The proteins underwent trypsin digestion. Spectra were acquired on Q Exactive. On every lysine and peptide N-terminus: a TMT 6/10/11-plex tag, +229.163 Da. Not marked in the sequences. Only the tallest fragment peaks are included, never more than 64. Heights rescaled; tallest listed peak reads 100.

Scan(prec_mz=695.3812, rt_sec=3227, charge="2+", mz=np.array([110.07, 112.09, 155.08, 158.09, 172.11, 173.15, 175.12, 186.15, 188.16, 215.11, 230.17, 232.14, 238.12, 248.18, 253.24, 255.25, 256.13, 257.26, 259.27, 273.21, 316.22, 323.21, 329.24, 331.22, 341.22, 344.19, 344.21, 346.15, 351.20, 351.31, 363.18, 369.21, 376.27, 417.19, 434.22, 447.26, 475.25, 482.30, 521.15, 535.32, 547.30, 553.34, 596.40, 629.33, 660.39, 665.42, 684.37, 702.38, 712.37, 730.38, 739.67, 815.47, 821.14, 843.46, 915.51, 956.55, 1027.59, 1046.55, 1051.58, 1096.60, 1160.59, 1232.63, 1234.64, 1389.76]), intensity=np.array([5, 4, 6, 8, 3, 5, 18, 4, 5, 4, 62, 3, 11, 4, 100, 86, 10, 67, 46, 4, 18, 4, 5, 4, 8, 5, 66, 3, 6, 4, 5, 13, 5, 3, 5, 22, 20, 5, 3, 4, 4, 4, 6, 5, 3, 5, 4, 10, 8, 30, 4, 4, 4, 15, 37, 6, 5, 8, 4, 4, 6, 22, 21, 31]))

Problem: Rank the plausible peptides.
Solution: NMPGTIIAMGR
Certainty: near certain

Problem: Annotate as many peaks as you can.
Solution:
ion	m/z
imm(R-NH3)	112.09
y1-NH3	158.09
y1	175.12
y2-NH3	215.11
tag ion	230.17
y2	232.14
int(PGT-H2O)	238.12
int(PGT)	256.13
a1	316.22
b1	344.21
y3-NH3	346.15
y3	363.18
int(PGTI)	369.21
y4-NH3	417.19
y4	434.22
a2	447.26
b2	475.25
int(PGTII)	482.30
y5	547.30
int(PGTIIA)	553.34
b4	629.33
y6	660.39
a5	702.38
b5-H2O	712.37
b5	730.38
a6	815.47
b6	843.46
y9	915.51
b7	956.55
b8	1027.59
y10	1046.55
precursor	1389.76

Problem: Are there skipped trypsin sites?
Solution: Missed sites: 0.

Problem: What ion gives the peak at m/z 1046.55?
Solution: The peak at m/z 1046.55 belongs to y10, i.e. the last 10 residues (MPGTIIAMGR), charge 1+.

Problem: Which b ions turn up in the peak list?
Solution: b1, b2, b4, b5, b6, b7 and b8.